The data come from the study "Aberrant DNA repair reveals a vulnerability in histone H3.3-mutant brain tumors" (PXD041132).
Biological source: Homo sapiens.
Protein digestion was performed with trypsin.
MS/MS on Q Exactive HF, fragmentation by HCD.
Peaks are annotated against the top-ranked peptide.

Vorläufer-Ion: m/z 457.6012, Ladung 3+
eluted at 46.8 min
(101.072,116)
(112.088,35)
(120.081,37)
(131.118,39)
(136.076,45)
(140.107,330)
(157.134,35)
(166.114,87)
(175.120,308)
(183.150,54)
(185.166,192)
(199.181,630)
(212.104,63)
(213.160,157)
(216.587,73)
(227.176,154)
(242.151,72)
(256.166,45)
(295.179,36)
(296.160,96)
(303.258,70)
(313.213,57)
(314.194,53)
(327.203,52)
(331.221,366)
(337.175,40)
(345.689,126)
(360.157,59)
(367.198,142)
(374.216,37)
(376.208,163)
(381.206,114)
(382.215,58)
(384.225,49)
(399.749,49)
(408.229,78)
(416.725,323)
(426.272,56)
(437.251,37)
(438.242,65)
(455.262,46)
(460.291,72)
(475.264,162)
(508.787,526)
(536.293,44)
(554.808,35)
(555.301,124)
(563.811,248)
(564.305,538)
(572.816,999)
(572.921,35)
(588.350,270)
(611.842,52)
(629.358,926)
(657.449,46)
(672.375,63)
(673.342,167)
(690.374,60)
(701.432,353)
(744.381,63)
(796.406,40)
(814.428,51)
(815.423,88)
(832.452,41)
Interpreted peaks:
175.120 → y1 +R
331.221 → y2 +R
166.114 → y2^2+
690.374 → y5 +PFD
345.689 → y5^2+
381.206 → y6^2+ +A
832.452 → y7 +A
416.725 → y7^2+
508.787 → y8^2+ +K[Propionyl]
572.816 → y9^2+ +Q
382.215 → y9^3+
629.358 → y10^2+ +L
227.176 → b2 +IL
313.213 → y2-18
314.194 → y2-17
673.342 → y5-17
337.175 → y5-17^2+
744.381 → y6-17
814.428 → y7-18
815.423 → y7-17
563.811 → y9-18^2+
564.305 → y9-17^2+
199.181 → a2
242.151 → internal-LQ
256.166 → internal-K[Propionyl]A
327.203 → internal-K[Propionyl]AA
360.157 → internal-PFD
384.225 → internal-QK[Propionyl]A
426.272 → internal-LQK[Propionyl]
455.262 → internal-QK[Propionyl]AA
101.072 → Imm-Q
112.088 → Imm-R-17
120.081 → Imm-F
Leading candidate: ILQK[Propionyl]AAPFDRR
How sure: 90%
Runners-up: none close
PTMs: propionylation on K4; Theoretical neutral mass: 1369.7830 Da; Error: -0.9 ppm; Organism: Homo sapiens; Neutral mass: 1369.782 Da; Residues the ladder does not order: P7-D9